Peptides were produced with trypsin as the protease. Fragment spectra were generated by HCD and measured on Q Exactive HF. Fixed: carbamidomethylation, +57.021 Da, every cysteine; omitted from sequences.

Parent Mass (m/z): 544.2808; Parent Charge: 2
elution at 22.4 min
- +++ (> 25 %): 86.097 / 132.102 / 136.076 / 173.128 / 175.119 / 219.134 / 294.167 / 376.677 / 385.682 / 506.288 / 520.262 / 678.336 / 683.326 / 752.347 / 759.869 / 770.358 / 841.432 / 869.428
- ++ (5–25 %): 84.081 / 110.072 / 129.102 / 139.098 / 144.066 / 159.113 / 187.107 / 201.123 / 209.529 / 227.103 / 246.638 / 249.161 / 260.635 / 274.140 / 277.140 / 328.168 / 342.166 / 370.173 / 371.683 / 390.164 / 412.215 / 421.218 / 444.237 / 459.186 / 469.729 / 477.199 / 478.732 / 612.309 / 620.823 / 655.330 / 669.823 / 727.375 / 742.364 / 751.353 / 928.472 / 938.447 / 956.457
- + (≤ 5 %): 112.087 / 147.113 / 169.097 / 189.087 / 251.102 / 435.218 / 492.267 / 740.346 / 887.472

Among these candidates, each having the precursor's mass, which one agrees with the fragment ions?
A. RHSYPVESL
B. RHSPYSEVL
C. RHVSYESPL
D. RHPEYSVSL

D, which is RHPEYSVSL. Looking at matched b and y ions, we get 7 for A, 4 for B, 4 for C and 13 for D.

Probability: 99%
Identified fragments:
86.10: immonium L/I
110.07: immonium H
112.09: immonium R-17
132.10: y1
136.08: immonium Y
159.11: internal SV-28
169.10: internal SV-18
187.11: internal SV
201.12: y2-18
219.13: y2
227.10: internal PE
251.10: internal YS
260.64: b4^2
274.14: internal SVS
277.14: b2-17
294.17: b2
342.17: b5^2
376.68: b6-18^2
385.68: b6^2
390.16: internal PEY
435.22: b7^2
469.73: b8-18^2
477.20: internal PEYS
478.73: b8^2
492.27: a4
520.26: b4
655.33: a5
683.33: b5
742.36: a6
752.35: b6-18
770.36: b6
841.43: a7
869.43: b7
938.45: b8-18
956.46: b8